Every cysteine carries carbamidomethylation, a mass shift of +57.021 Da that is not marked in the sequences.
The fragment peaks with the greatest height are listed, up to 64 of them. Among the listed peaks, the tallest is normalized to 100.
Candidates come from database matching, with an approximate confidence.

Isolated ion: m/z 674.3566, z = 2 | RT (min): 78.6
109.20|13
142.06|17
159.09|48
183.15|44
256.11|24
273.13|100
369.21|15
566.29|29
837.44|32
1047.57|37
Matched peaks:
  566.29 y5
  837.44 y8 +SAL
  1047.57 y10 +PI
  273.13 a2
  159.09 imm(W)
ID: NWPISALSFGQK, probability 90%
Elemental formula: C63H94N16O17; Calculated mass: 1346.6983 Da; Share of listed intensity explained: 69%; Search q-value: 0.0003; Species: Streptococcus pneumoniae; Stretches of unproven order: N1-W2, P3-I4, S5-L7, S8-K12

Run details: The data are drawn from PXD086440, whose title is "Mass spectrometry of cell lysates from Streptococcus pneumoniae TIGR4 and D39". Species in the dataset: Streptococcus pneumoniae TIGR4 and Streptococcus pneumoniae D39. Cell lysates of Streptococcus pneumoniae strains TIGR4, a TIGR4 prp deletion mutant and D39 were fractionated by size-exclusion chromatography to identify an unknown protease. Protein bands from SDS-PAGE of the collected fractions were excised and identified by LC-MS/MS. Recorded for this sample: strain: TIGR4; genotype: wild type; material: cell lysate; extract: size-exclusion fractions 4-5, >10 kDa, SDS-PAGE band. Cleavage enzyme: trypsin. Run on Q Exactive HF.